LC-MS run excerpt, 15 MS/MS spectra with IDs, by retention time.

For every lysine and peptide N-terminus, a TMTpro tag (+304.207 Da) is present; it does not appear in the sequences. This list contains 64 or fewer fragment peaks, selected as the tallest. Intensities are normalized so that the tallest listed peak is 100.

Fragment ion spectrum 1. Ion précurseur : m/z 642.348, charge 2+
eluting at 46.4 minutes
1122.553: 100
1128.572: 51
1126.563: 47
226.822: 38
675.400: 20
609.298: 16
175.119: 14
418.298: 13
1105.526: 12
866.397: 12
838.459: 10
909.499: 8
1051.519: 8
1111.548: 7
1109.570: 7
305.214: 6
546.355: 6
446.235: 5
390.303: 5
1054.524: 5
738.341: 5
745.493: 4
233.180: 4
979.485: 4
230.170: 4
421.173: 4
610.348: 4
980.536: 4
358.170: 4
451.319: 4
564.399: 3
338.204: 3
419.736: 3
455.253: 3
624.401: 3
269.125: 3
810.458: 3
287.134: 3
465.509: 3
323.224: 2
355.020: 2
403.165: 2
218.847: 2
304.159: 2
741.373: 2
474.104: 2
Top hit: IQEYAAER
P(correct): 99%
Explained intensity: 31%
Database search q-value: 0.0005
Taxon: Bdellovibrio bacteriovorus
Observed mass: 1282.681 Da
Fragment annotation:
y1	175.119
y2-NH3	287.134
y2	304.159
tag ion	305.214
y3-NH3	358.170
a1	390.303
b1	418.298
internal-QEY	421.173
y4	446.235
b2	546.355
y5	609.298
b3	675.400
y6	738.341
b4	838.459
y7	866.397
b5	909.499
b6	980.536
b7	1109.570

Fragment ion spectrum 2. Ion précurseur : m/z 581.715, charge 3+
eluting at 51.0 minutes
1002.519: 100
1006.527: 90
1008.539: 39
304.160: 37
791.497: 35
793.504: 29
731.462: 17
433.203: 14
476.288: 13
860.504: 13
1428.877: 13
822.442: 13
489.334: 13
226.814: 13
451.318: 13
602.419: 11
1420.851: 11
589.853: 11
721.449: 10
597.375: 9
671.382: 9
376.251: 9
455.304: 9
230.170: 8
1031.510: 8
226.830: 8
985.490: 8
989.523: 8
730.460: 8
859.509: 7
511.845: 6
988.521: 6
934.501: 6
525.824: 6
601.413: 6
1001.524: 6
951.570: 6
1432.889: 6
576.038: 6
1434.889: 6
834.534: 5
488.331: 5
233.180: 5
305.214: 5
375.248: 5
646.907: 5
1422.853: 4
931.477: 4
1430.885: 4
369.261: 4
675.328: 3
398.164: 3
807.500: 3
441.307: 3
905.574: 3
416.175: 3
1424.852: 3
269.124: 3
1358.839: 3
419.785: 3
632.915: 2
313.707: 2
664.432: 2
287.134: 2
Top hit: KTALGNVK
P(correct): 90%
Explained intensity: 11%
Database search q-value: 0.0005
Taxon: Bdellovibrio bacteriovorus
Observed mass: 1742.123 Da
Fragment annotation:
tag ion	305.214
b1²⁺	369.261
b2²⁺	419.785
y1	451.318
b3²⁺	455.304
b4²⁺	511.845
precursor-NH3³⁺	576.038
b6²⁺	597.375
b7²⁺	646.907
y3	664.432
y4	721.449
y5	834.534
y6	905.574
Probably mixed in: ALLEEER [z=2] - y2 304.160, y3 433.203, b2 489.334, b3 602.419, y5 675.328, b4 731.462, b5 860.504

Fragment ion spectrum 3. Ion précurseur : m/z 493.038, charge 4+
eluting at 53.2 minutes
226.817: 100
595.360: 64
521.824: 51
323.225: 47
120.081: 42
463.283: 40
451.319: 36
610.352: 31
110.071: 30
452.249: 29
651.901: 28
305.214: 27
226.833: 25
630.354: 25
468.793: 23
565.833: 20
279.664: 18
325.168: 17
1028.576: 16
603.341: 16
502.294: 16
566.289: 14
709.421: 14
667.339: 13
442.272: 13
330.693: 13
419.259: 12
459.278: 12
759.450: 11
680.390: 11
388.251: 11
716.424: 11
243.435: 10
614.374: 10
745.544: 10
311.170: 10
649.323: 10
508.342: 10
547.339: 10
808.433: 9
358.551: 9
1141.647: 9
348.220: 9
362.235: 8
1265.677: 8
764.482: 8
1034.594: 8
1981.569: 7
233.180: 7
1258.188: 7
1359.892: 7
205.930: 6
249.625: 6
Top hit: M(+15.99)NTLFHNALKR
P(correct): 95%
Explained intensity: 37%
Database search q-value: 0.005
Taxon: Bdellovibrio bacteriovorus
Observed mass: 1968.123 Da
Fragment annotation:
Imm-H	110.071
Imm-F	120.081
tag ion	305.214
y6³⁺	348.220
b1	452.249
b2-CH4SO	502.294
y6²⁺	521.824
b2	566.289
y7²⁺	595.360
b3-CH4SO	603.341
b3-H2O	649.323
y8²⁺	651.901
b3	667.339
b4-CH4SO	716.424
y10²⁺	759.450

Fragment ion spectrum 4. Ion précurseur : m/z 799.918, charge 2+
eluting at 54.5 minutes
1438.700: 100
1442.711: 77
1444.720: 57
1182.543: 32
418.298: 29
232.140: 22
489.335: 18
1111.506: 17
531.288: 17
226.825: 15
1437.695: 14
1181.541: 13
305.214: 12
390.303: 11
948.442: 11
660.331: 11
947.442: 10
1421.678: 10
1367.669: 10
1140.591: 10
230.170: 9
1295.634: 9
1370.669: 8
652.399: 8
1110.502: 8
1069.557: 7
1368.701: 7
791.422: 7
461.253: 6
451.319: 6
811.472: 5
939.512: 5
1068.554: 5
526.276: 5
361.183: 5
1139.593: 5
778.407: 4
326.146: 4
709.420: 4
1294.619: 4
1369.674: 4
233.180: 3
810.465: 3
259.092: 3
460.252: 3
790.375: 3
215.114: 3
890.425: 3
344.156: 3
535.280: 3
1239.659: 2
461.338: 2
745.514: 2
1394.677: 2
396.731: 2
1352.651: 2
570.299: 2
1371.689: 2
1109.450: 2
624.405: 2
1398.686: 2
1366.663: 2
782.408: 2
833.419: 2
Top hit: LAYGTEEAVEGR
P(correct): 99%
Explained intensity: 31%
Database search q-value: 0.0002
Taxon: Bdellovibrio bacteriovorus
Observed mass: 1597.821 Da
Fragment annotation:
y2-NH3	215.114
y2	232.140
tag ion	305.214
y3-NH3	344.156
y3	361.183
a1	390.303
b1	418.298
y4	460.252
a2	461.338
b2	489.335
y5	531.288
a3	624.405
b3	652.399
y6	660.331
b4	709.420
b5	810.465
y8	890.425
b6	939.512
y9	947.442
y9+i	948.442
b7	1068.554
y10	1110.502
b8	1139.593
y11	1181.541

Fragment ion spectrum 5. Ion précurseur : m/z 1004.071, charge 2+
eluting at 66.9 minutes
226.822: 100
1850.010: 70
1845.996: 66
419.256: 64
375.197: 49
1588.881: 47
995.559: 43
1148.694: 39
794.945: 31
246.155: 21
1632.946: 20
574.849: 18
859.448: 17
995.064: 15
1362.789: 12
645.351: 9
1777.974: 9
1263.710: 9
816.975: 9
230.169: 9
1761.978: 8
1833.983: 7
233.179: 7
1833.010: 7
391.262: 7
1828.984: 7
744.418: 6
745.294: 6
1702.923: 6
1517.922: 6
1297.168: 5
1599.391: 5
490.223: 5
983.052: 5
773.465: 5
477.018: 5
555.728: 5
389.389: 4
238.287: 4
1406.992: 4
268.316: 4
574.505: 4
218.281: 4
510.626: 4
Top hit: NPEVDKLIDEAR
P(correct): 99%
Explained intensity: 56%
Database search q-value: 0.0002
Taxon: Bdellovibrio bacteriovorus
Observed mass: 2006.127 Da
Fragment annotation:
y2	246.155
y3	375.197
a1	391.262
b1	419.256
y4	490.223
y7²⁺	574.849
b3	645.351
b4	744.418
y11²⁺	794.945
b9²⁺	816.975
b5	859.448
precursor-H2O²⁺	995.064
precursor-NH3²⁺	995.559
y7	1148.694
y8	1263.710
y9	1362.789
b8	1517.922
y11	1588.881
b9	1632.946
b10	1761.978
b11	1833.010

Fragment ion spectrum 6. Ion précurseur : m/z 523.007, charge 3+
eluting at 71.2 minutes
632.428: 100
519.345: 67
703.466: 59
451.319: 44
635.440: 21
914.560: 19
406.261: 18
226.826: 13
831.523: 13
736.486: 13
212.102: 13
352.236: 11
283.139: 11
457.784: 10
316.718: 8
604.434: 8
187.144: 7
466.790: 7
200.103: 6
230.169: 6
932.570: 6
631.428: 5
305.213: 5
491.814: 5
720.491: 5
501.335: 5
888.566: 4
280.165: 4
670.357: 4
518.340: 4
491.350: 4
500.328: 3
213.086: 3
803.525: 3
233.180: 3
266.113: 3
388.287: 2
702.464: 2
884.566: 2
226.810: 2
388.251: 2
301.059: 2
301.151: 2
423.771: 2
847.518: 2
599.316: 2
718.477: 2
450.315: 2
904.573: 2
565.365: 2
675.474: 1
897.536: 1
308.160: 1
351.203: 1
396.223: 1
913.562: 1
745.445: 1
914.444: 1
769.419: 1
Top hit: TLLAQTIAK
P(correct): 99%
Explained intensity: 74%
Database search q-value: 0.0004
Taxon: Bdellovibrio bacteriovorus
Observed mass: 1565.999 Da
Fragment annotation:
internal-AQ	200.103
internal-AQT-H2O	283.139
internal-AQT	301.151
tag ion	305.213
b1	406.261
y5-H2O²⁺	423.771
y1	451.319
a2	491.350
b2-H2O	501.335
b2	519.345
a3	604.434
b3	632.428
y3	635.440
a4	675.474
b4	703.466
y4-H2O	718.477
y4	736.486
a5	803.525
b5	831.523
y5-NH3	847.518
a6	904.573
b6-H2O	914.560
b6	932.570

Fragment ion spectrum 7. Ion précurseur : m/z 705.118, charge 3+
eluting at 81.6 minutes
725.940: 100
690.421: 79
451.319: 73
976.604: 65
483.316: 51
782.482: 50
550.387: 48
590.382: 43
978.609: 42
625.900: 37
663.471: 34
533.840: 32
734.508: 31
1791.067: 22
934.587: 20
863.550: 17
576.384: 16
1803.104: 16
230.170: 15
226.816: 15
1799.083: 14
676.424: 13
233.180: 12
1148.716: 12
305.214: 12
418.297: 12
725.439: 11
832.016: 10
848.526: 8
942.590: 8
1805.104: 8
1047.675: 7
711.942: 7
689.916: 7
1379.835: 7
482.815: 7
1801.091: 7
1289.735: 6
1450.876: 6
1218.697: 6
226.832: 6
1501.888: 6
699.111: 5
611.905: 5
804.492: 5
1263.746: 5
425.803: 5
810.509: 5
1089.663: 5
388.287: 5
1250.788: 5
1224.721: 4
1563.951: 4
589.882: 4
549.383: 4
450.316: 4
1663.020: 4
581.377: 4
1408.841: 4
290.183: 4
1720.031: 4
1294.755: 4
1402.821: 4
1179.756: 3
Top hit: LKDTLAEALVK
P(correct): 99%
Explained intensity: 66%
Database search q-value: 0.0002
Taxon: Bdellovibrio bacteriovorus
Observed mass: 2112.332 Da
Fragment annotation:
tag ion	305.214
b1	418.297
b2²⁺	425.803
y1	451.319
b3²⁺	483.316
b4²⁺	533.840
y2	550.387
b5-H2O²⁺	581.377
b5²⁺	590.382
b6²⁺	625.900
y3	663.471
b7²⁺	690.421
precursor-H2O³⁺	699.111
b8²⁺	725.940
y4	734.508
b9²⁺	782.482
b10²⁺	832.016
y10²⁺	848.526
y5	863.550
y6	934.587
y7	1047.675
y8	1148.716
b5	1179.756
b6	1250.788
y9	1263.746
b7	1379.835
b8	1450.876
b9	1563.951
b10	1663.020

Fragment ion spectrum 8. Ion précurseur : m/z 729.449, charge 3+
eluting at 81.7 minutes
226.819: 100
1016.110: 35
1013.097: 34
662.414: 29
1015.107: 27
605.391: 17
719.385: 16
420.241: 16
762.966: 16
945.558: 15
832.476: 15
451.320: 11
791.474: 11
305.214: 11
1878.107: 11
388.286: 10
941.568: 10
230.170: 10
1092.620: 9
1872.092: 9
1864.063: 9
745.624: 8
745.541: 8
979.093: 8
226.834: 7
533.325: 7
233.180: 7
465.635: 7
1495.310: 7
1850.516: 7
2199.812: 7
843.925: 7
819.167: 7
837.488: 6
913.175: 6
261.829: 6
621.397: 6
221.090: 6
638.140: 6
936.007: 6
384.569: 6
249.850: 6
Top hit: DIGELIFKGPGK
P(correct): 85%
Also possible: DLGELIFKGPGK, probability 15%
Explained intensity: 32%
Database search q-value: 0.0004
Taxon: Bdellovibrio bacteriovorus
Observed mass: 2185.325 Da
Fragment annotation, assuming the first:
tag ion	305.214
b1	420.241
y1	451.320
b2	533.325
y3	605.391
y6²⁺	621.397
y4	662.414
b4	719.385
b8²⁺	762.966
b9²⁺	791.474
b5	832.476
b6	945.558
b7	1092.620

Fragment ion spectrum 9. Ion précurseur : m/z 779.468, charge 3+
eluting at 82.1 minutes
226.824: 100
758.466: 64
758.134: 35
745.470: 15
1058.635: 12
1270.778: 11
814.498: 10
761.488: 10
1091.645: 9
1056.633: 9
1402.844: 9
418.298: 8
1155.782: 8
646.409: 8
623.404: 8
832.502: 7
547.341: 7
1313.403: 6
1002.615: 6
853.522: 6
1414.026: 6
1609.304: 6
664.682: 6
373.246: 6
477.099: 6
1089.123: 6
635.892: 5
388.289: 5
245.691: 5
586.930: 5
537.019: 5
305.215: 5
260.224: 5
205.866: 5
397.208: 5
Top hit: IEVVSVAPVLAEAM(+15.99)KR
P(correct): 90%
Explained intensity: 41%
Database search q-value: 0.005
Taxon: Bdellovibrio bacteriovorus
Observed mass: 2335.382 Da
Fragment annotation:
tag ion	305.215
b1	418.298
b2	547.341
b3	646.409
b4	745.470
precursor-CH4SO³⁺	758.134
precursor-CH4SO³⁺+i	758.466
b5-H2O	814.498
b5	832.502
b7	1002.615
y9-CH4SO	1270.778

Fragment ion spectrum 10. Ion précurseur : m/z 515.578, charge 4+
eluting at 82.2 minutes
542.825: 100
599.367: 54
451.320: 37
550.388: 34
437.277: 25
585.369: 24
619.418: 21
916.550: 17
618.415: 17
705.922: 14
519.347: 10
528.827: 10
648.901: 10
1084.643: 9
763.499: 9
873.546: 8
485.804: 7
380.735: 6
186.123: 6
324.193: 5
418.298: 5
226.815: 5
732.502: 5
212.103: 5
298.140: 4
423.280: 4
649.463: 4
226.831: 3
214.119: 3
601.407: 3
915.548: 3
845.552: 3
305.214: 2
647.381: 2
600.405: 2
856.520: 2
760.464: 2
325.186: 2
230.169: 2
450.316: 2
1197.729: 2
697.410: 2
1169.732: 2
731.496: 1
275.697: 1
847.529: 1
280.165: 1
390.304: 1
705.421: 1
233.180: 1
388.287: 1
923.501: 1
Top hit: RADLIPNLVNVVK
P(correct): 99%
Explained intensity: 75%
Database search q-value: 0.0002
Taxon: Bdellovibrio bacteriovorus
Observed mass: 2058.283 Da
Fragment annotation:
internal-VN-CO	186.123
internal-PN	212.103
internal-VN	214.119
y2²⁺	275.697
tag ion	305.214
b3²⁺	324.193
internal-IPN	325.186
b4²⁺	380.735
b5²⁺	437.277
y1	451.320
b6²⁺	485.804
b7²⁺	542.825
y2	550.388
y8-NH3²⁺	585.369
b8²⁺	599.367
b3	647.381
b9²⁺	648.901
b10-NH3²⁺	697.410
b10²⁺	705.922
b4	760.464
y4	763.499
a5	845.552
b5-NH3	856.520
b5	873.546
b7	1084.643
a8	1169.732
b8	1197.729

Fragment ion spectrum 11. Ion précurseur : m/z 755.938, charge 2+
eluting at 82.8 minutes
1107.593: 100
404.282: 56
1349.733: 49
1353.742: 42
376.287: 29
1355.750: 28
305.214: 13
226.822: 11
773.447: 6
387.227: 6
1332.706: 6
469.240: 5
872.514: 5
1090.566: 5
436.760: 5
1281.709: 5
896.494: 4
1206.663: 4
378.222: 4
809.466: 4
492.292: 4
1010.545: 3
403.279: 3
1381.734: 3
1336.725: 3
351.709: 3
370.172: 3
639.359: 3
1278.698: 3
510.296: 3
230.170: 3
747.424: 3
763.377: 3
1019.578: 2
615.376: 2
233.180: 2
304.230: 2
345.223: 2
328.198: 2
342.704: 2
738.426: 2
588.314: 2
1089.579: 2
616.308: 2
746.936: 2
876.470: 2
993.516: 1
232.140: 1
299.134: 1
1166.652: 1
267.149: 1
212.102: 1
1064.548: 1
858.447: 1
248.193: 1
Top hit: VPNSAVFFLGR
P(correct): 99%
Explained intensity: 57%
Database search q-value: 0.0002
Taxon: Bdellovibrio bacteriovorus
Observed mass: 1509.861 Da
Fragment annotation:
internal-PN	212.102
y2	232.140
internal-PNS	299.134
tag ion	305.214
y3-NH3	328.198
y3	345.223
internal-PNSA	370.172
a1	376.287
b1	404.282
internal-PNSAV	469.240
y4	492.292
b3	615.376
internal-PNSAVF	616.308
y5	639.359
y6	738.426
precursor-H2O²⁺	746.936
precursor-NH3²⁺	747.424
b5	773.447
y7	809.466
b6	872.514
y8	896.494
y9-NH3	993.516
y9	1010.545
b7	1019.578
y10-H2O	1089.579
y10-NH3	1090.566
y10	1107.593
b8	1166.652

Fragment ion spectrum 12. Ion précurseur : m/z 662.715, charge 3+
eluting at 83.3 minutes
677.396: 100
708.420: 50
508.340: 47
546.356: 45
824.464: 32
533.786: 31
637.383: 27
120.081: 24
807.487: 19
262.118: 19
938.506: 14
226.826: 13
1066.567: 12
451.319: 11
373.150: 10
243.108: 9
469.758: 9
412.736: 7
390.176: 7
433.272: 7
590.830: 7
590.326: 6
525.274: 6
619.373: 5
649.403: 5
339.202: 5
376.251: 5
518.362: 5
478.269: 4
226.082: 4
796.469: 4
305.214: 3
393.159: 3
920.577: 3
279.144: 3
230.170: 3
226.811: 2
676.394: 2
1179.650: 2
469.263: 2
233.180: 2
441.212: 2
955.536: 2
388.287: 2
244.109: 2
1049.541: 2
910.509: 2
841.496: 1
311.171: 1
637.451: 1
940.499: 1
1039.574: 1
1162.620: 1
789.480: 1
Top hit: AGLMFNQLVAEGK
P(correct): 99%
Explained intensity: 78%
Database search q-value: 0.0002
Taxon: Bdellovibrio bacteriovorus
Observed mass: 1985.123 Da
Fragment annotation:
Imm-F	120.081
internal-NQ	243.108
internal-FN	262.118
tag ion	305.214
b1	376.251
internal-FNQ	390.176
internal-MFN	393.159
b2	433.272
y1	451.319
y2	508.340
a3	518.362
b3	546.356
y3-H2O	619.373
y3	637.383
a4	649.403
b4	677.396
y4	708.420
y5-H2O	789.480
a5	796.469
y5	807.487
b5	824.464
a6	910.509
y6	920.577
b6	938.506
b7-NH3	1049.541
b7	1066.567
b8-NH3	1162.620
b8	1179.650

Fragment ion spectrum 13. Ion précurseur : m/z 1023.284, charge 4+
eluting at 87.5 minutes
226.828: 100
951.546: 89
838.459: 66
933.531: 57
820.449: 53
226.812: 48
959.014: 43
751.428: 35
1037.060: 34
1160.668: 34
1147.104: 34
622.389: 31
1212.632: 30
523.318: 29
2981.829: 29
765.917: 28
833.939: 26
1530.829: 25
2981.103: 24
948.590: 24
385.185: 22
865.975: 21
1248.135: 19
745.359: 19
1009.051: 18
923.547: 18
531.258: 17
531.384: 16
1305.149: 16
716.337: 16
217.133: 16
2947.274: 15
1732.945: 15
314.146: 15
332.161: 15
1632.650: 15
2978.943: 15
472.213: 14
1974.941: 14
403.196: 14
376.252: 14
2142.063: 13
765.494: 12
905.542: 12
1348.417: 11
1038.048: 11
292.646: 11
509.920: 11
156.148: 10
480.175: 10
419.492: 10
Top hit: AFVESIPFSAQNAMGYGVWTVGQANPDKNNLR
P(correct): 99%
Explained intensity: 59%
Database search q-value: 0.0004
Taxon: Bdellovibrio bacteriovorus
Observed mass: 4089.107 Da
Fragment annotation:
internal-AQN	314.146
internal-PFS	332.161
b1	376.252
internal-AQNA	385.185
internal-PFSA	403.196
b2	523.318
internal-PFSAQ	531.258
b3	622.389
b4	751.428
y11²⁺	765.917
b5-H2O	820.449
b5	838.459
y13²⁺	865.975
a6	923.547
b6-H2O	933.531
y5	948.590
b6	951.546
y14²⁺	959.014
y16²⁺	1037.060
y18²⁺	1147.104
y7	1160.668
y19²⁺	1212.632
y20²⁺	1248.135
y11	1530.829

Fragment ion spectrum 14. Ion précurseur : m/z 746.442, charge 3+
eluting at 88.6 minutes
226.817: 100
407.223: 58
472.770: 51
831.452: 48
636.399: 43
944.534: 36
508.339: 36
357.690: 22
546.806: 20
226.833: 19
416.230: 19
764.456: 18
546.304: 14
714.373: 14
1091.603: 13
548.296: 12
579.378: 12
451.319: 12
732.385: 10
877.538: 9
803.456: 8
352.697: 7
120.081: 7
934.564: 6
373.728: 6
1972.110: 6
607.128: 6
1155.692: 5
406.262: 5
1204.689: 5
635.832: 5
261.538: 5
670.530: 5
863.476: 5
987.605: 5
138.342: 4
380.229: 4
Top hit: ENPSVIFLVGLQGAGK
P(correct): 99%
Explained intensity: 44%
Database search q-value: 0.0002
Taxon: Bdellovibrio bacteriovorus
Observed mass: 2236.304 Da
Fragment annotation:
Imm-F	120.081
a1	406.262
y1	451.319
y2	508.339
b2	548.296
y3	579.378
y4	636.399
b4-H2O	714.373
b4	732.385
y5	764.456
a5	803.456
b5	831.452
y6	877.538
y7	934.564
b6	944.534
b7	1091.603
b8	1204.689

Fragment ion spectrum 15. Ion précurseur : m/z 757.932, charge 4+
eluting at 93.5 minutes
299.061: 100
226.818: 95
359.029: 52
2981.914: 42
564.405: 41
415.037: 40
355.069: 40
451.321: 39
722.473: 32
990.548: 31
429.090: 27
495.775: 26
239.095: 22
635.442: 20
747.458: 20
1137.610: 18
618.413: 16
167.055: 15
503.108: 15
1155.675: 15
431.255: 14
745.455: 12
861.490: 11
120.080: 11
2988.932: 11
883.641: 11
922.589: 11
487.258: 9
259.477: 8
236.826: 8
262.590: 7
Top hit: ISLENEFLSTPASIAASASLSALK
P(correct): 90%
Explained intensity: 29%
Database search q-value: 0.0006
Taxon: Bdellovibrio bacteriovorus
Observed mass: 3027.699 Da
Fragment annotation:
Imm-F	120.080
y1	451.321
y2	564.405
b3	618.413
y3	635.442
y4	722.473
b4	747.458
y6	922.589
b6	990.548
b7	1137.610

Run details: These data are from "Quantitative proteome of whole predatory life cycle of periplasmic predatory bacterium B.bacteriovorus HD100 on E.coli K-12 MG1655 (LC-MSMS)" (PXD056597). The sample was obtained from Bdellovibrio bacteriovorus HD100. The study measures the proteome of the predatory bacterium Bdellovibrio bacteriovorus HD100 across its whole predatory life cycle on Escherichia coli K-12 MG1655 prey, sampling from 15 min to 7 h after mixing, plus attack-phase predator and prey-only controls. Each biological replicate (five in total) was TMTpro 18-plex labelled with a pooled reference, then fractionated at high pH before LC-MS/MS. Protease: trypsin. The data come from Orbitrap Fusion Lumos.